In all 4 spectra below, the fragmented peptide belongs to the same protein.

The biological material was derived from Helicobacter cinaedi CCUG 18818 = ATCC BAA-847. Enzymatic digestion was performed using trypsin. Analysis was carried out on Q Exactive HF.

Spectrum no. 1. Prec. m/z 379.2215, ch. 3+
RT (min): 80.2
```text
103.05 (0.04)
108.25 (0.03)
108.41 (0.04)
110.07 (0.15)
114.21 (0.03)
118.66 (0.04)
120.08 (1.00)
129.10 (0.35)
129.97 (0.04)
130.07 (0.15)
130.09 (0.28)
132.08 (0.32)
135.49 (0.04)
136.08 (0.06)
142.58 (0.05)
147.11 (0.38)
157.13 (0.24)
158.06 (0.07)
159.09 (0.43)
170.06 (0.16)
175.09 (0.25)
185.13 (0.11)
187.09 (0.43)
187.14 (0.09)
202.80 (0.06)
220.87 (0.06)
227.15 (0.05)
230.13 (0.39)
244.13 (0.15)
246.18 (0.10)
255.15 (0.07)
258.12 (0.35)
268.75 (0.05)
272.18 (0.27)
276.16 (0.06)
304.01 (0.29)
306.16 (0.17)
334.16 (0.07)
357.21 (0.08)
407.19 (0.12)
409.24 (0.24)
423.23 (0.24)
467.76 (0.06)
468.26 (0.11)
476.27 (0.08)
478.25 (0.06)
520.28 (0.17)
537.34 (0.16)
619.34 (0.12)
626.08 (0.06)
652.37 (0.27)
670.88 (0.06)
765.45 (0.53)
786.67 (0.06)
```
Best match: LAWIDKYVK - almost certain, 99%
Assigned peaks: y1-H2O 129.10, y1-NH3 130.09, imm Y 136.08, y1 147.11, a2 157.13, imm W 159.09, b2 185.13, y2 246.18, internal IDK 357.21, internal DKY 407.19, y3 409.24, y7-NH3++ 467.76, y7++ 476.27, internal IDKY 520.28, y4 537.34, y5 652.37, y6 765.45

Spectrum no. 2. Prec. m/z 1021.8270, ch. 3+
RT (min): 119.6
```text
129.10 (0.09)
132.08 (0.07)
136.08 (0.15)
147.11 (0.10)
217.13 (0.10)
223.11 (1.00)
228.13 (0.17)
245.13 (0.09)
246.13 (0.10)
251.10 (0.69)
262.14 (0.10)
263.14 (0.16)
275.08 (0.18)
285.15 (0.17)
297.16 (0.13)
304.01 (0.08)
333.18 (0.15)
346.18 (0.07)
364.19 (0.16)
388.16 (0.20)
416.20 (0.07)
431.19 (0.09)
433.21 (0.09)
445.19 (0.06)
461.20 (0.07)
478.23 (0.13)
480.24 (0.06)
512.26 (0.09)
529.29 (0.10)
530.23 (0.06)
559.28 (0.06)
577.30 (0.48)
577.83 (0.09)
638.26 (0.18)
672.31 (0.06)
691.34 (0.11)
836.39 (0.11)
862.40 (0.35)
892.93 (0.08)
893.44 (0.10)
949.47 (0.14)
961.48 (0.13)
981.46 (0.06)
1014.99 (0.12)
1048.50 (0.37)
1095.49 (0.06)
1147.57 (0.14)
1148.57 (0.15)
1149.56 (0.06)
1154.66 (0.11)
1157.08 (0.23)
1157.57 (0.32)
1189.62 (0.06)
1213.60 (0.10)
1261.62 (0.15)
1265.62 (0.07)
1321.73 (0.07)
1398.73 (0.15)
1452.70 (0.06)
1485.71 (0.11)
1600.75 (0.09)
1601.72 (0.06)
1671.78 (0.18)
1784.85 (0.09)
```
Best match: SYLNC[Carbamidomethyl]IGNLMLIADSHNVSVGNNPFADK - almost certain, 99%
Assigned peaks: y1-H2O 129.10, imm Y 136.08, y1 147.11, internal LM-CO 217.13, a2 223.11, internal LN 228.13, internal LM 245.13, b2 251.10, y2 262.14, internal NC[Carbamidomethyl] 275.08, internal IGN 285.15, y3 333.18, y6++ 346.18, b3 364.19, internal LNC[Carbamidomethyl] 388.16, internal GNLM 416.20, internal PFAD 431.19, internal NC[Carbamidomethyl]IG 445.19, b4-NH3 461.20, b4 478.23, y4 480.24, y5-H2O 559.28, y5 577.30, b5 638.26, y6 691.34, y16++ 836.39, y8 862.40, y17++ 892.93, y17++ M+1 893.44, y18++ 949.47, y9 961.48, y19++ 1014.99, y10 1048.50, y11 1147.57, y11 M+1 1148.57, y22++ 1157.08, y23++ 1213.60, y12 1261.62, y14 1485.71, y15 1600.75, y16 1671.78, y17 1784.85

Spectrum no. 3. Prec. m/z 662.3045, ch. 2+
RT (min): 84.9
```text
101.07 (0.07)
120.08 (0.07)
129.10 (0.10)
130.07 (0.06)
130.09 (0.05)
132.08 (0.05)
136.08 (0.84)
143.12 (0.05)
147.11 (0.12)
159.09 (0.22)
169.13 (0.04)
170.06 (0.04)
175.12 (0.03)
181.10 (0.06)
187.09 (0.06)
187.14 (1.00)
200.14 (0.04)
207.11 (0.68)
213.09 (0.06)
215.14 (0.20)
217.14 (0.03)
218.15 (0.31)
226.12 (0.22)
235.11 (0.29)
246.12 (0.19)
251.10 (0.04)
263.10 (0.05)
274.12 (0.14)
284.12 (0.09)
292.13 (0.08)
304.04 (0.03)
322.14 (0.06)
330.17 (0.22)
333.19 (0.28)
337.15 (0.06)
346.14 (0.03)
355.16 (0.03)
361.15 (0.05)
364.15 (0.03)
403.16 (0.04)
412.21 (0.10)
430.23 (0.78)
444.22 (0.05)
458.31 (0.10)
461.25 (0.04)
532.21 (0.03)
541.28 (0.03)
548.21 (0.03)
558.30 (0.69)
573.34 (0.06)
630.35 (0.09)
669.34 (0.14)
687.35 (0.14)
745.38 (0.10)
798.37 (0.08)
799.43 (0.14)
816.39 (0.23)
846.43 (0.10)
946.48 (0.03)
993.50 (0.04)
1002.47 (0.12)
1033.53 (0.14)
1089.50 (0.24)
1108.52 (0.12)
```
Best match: AYSWEEPQWK - almost certain, 99%
Assigned peaks: imm Q 101.07, y1-H2O 129.10, y1-NH3 130.09, imm Y 136.08, y1 147.11, imm W 159.09, a2 207.11, internal PQ 226.12, b2 235.11, internal SW-CO 246.12, internal YS 251.10, internal SW 274.12, b3 322.14, y2 333.19, internal EPQ-H2O 337.15, internal EPQ 355.16, internal SWE 403.16, y3-NH3 444.22, y3 461.25, internal SWEE 532.21, y4-NH3 541.28, y4 558.30, y5-H2O 669.34, y5 687.35, y6-H2O 798.37, y6 816.39, y7 1002.47, y8 1089.50

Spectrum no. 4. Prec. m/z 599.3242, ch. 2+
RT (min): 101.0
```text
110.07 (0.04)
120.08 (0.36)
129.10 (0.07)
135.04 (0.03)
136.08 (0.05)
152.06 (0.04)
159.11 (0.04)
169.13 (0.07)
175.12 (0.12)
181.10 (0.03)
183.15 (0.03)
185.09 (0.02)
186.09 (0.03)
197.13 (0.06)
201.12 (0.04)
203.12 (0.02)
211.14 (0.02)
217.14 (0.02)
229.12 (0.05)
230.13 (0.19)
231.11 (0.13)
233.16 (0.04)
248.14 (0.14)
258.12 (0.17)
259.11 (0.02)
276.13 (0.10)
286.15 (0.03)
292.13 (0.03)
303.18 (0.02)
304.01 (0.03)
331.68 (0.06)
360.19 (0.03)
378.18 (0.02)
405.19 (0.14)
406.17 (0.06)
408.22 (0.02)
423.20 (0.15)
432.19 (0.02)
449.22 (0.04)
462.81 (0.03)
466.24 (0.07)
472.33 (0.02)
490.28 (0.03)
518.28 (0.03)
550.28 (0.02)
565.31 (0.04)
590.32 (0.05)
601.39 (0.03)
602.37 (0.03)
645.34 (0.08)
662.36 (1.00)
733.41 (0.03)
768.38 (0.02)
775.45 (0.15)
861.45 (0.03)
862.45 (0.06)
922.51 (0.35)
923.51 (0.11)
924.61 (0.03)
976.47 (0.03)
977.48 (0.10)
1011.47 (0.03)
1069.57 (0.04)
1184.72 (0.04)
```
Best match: QFFIPVYQR - almost certain, 99%
Assigned peaks: imm F 120.08, imm Y 136.08, internal PV-CO 169.13, y1 175.12, internal IP-CO 183.15, internal PV 197.13, internal IP 211.14, a2 248.14, b2-H2O 258.12, b2-NH3 259.11, b2 276.13, y2-NH3 286.15, internal YQ 292.13, y2 303.18, y5++ 331.68, internal PVY 360.19, b3-H2O 405.19, b3-NH3 406.17, b3 423.20, y3-NH3 449.22, y3 466.24, b4-H2O 518.28, y4 565.31, p-H2O++ 590.32, y5-NH3 645.34, y5 662.36, y6 775.45, y7 922.51, y8 1069.57

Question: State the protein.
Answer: DUF262 domain-containing protein (HCBAA847_0288, A0AAI8ML04).

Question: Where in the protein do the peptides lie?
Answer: QFFIPVYQR (17-25), AYSWEEPQWK (26-35), LAWIDKYVK (293-301), SYLNCIGNLMLIADSHNVSVGNNPFADK (490-517).

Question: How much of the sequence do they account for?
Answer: The sequence coverage is 56 of 563 residues, equal to 10%.